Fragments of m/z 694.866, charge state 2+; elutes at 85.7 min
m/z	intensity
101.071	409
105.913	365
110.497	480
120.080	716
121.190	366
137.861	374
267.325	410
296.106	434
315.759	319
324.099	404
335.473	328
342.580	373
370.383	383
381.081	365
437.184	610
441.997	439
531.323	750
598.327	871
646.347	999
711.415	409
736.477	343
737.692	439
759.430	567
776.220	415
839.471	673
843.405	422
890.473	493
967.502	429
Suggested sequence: ELQQMLN[+0.9840]GVLSR - 0.80
Neutral mass: 1387.717 Da
Ion assignments:
101.07  Imm-Q
531.32  y5
646.35  y6
759.43  y7
890.47  y8

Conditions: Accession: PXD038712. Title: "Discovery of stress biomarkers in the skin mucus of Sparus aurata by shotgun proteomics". The material is from Sparus aurata. The sample: material: skin mucus; treatment: hypoxia. Proteins were subjected to digestion with trypsin. What were the spectra measured on? Q Exactive.